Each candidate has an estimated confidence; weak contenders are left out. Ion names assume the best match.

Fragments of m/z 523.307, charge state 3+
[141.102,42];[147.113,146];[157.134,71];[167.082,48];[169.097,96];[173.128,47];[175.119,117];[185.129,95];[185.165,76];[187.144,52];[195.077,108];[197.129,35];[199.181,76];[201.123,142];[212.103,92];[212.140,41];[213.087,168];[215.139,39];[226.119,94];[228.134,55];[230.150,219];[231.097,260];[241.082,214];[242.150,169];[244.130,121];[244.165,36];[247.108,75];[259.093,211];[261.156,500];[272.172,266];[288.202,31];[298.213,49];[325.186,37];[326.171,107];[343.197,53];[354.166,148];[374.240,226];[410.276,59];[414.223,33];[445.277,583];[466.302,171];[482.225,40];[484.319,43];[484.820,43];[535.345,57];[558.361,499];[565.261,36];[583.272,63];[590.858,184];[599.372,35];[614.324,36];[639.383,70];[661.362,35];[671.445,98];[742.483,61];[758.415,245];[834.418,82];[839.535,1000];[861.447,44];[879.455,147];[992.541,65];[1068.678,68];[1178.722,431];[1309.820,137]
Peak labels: 141.10: internal PA-CO, 147.11: y1, 157.13: internal AL-CO, 169.10: internal PA, 185.13: internal AL, 212.14: internal TK-H2O, 228.13: internal IN, 230.15: internal TK, 231.10: a2, 241.08: b2-H2O, 242.15: internal LQ, 244.13: y2-NH3, 259.09: b2, 261.16: y2, 298.21: internal ALL, 325.19: internal LQT-H2O, 343.20: internal LQT, 354.17: b3-H2O, 374.24: y3, 410.28: internal KPAL, 445.28: y4, 466.30: internal PALLA, 482.23: b4-H2O, 484.32: y9^2+, 484.82: y9^2+ 13C, 558.36: y5, 583.27: b5-H2O, 671.45: y6, 742.48: y7, 839.54: y8, 879.46: b8-H2O, 992.54: b9-H2O, 1068.68: y10, 1178.72: y11-H2O, 1309.82: y12
Possible sequences:
1. EELQTKPALLAINK - 99%
Mods: none
Molecular formula: C70H122N18O22
Monoisotopic mass: 1566.8981 Da
Protein: GTP-binding protein 10 (Gtpbp10, Q8K013)
Position in protein: 266-279
Species: Mus musculus
Neutral mass: 1566.899 Da
Residues whose order the peaks leave open: L3-Q4

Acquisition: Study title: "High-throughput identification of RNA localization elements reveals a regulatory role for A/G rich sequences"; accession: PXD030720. Source organism: Mus musculus. Sample details: material: RNA pull-down eluate from differentiated neuronal cell lysate; extract: desthiobiotinylated RNA affinity purification. The digesting enzyme was trypsin. Analysis was carried out on Q Exactive HF. The peak lists were processed by MaxQuant, which moves fragments of known charge to their 1+ m/z.